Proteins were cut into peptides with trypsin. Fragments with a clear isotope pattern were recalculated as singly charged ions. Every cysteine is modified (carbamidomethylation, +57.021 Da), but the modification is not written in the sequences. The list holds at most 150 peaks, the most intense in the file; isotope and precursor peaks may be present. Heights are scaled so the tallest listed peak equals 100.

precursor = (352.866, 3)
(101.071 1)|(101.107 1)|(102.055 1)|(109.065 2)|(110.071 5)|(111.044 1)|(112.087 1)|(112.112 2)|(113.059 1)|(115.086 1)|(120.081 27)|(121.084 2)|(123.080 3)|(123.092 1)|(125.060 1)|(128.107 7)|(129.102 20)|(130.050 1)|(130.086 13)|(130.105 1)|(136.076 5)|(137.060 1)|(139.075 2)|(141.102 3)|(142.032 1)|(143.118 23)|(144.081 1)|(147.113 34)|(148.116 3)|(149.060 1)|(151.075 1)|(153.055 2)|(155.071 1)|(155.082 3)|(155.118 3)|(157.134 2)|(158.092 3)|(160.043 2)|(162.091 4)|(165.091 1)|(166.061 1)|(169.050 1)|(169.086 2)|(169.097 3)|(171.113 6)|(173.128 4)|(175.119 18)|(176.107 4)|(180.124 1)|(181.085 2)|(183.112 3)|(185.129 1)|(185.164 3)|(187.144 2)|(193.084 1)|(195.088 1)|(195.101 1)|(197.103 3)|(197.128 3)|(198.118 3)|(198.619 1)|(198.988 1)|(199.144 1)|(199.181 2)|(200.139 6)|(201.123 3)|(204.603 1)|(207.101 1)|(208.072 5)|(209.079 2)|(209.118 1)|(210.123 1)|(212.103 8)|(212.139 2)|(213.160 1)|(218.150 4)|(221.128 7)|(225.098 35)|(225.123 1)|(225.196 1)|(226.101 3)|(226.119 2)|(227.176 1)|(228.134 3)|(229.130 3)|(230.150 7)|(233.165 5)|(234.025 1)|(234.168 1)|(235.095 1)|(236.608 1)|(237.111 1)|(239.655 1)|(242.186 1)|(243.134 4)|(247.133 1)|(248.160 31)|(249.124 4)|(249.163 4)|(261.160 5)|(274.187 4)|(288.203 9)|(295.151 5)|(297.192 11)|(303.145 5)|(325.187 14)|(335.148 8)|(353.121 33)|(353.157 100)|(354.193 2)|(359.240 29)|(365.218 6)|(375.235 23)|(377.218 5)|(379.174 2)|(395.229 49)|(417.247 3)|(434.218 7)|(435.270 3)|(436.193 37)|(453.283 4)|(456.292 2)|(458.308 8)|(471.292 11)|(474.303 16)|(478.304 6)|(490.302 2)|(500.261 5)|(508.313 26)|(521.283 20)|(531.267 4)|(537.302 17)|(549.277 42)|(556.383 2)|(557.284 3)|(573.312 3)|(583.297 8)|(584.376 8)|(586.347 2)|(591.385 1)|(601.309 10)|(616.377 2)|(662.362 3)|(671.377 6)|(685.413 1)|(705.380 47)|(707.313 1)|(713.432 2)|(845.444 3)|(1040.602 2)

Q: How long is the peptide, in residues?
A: A total of 10 residues.

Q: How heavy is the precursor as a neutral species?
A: 1055.576 Da, calculated as (m/z − 1.00728) × 3.

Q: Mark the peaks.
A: 101.11 imm(K), 110.07 imm(H), 120.08 imm(F), 121.08 imm(F)+i, 129.10 y1-H2O, 130.09 y1-NH3, 130.11 y1-H2O+i, 147.11 y1, 148.12 y1+i, 181.09 b4-H2O(2+), 197.10 a2, 198.12 y3(2+), 198.62 y3(2+)+i, 212.10 int PGG, 225.10 b2, 226.10 b2+i, 228.13 int GGL, 230.15 y2-H2O, 248.16 y2, 249.16 y2+i, 325.19 int PGGL, 377.22 y3-H2O, 379.17 b4, 395.23 y3, 436.19 b5, 490.30 y4-H2O, 508.31 y4, 521.28 a6, 531.27 b6-H2O, 549.28 b6, 662.36 b7

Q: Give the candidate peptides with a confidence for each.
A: SHPGGLLFTK
Match confidence: confident, 99%